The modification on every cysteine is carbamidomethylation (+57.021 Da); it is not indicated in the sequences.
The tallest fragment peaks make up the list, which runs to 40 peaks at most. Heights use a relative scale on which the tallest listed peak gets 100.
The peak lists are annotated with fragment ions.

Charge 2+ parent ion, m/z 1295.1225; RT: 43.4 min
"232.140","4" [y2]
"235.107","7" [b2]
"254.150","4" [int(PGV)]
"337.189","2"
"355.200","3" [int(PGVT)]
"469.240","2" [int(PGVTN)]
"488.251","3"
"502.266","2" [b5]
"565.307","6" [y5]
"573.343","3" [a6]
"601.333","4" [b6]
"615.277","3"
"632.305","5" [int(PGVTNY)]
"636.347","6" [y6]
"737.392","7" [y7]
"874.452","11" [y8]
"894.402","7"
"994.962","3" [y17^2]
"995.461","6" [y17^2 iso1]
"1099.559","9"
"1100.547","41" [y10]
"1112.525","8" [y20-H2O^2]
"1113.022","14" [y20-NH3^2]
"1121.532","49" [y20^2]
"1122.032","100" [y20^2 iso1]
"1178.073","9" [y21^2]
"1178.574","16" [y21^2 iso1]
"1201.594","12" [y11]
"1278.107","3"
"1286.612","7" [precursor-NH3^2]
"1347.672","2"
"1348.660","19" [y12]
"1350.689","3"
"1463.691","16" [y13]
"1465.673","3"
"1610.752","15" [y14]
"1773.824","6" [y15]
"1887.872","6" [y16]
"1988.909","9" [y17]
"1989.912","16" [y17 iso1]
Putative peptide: YALPGVTNYFDFTPQ[Deamidated]HTASFVGR 98%
Chemical formula: C121H169N29O35
Calculated monoisotopic mass: 2588.2336 Da
Matched intensity: 92%
Backbone bonds with an ion: 16 of 22
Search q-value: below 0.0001
From protein: Cytochrome c oxidase subunit 2 (ctaC1, A0A0D8FYN9)
Location: 202-224
Organism: Ferrimicrobium acidiphilum
Order not fixed by the main ion series: Y1-A2, P4-G5, P14-Q15, S19-V21, G22-R23

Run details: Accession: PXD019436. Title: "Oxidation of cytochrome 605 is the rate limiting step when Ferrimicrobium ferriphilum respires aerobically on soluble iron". The origin of the sample is Ferrimicrobium acidiphilum DSM 19497. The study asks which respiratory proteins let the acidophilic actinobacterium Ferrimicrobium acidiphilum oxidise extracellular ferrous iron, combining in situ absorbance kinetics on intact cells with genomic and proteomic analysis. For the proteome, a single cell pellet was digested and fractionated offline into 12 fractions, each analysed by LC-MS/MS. Experimental condition: strain: DSM 19497; material: cells. The protease here was trypsin. Peptides were fragmented with HCD and the spectra were recorded on Orbitrap Fusion.